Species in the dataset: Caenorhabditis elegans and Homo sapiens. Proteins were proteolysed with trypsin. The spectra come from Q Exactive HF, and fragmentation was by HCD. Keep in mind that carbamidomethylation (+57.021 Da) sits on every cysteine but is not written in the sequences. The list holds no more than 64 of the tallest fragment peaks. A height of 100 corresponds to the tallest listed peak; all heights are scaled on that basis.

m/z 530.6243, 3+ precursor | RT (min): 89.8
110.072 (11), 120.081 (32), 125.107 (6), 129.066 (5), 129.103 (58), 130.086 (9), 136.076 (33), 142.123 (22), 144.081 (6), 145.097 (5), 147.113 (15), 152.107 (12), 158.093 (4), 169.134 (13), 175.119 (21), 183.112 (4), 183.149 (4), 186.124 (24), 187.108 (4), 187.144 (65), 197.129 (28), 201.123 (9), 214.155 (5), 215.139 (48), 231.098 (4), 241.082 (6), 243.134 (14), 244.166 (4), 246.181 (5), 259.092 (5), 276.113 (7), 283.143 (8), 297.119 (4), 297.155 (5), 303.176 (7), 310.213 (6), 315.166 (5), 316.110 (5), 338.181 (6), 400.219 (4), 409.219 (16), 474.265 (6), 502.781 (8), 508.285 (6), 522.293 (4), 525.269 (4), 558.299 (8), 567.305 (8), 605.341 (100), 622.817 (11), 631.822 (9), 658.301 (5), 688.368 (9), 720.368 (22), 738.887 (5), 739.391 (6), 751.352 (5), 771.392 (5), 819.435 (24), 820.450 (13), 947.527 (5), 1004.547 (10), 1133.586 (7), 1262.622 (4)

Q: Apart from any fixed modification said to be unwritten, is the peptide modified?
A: No, none to report.

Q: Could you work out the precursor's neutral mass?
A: Evaluating 3 × (m/z − 1.00728) gives 1588.851 Da.

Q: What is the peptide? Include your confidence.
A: LTLEEGKVDPVAYR
Confidence: 99%
Alternatives: none in contention

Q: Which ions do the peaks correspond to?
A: {"immonium Y": 136.076, "y1-17": 158.093, "y1": 175.119, "int. GK": 186.124, "a2": 187.144, "b2-18": 197.129, "b2": 215.139, "int. EE-28": 231.098, "int. EE-18": 241.082, "int. LE": 243.134, "int. EE": 259.092, "int. EGK-18": 297.155, "y5^2+": 303.176, "b3-18": 310.213, "int. EGK": 315.166, "y2": 338.181, "int. GKVD": 400.219, "y3": 409.219, "y8^2+": 474.265, "y9^2+": 502.781, "y4": 508.285, "y10-18^2+": 558.299, "y10^2+": 567.305, "y5": 605.341, "y11-18^2+": 622.817, "y11^2+": 631.822, "y12^2+": 688.368, "y6": 720.368, "y13^2+": 738.887, "y13^2+ iso1": 739.391, "y7": 819.435, "y8": 947.527, "y9": 1004.547, "y10": 1133.586, "y11": 1262.622}

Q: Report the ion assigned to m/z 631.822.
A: m/z 631.822 is identified as y11^2+, representing the last 11 residues (EEGKVDPVAYR), charge 2+.

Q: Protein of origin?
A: Probable glutamine--tRNA ligase (qars-1, O62431, Caenorhabditis elegans), residues 412 to 425.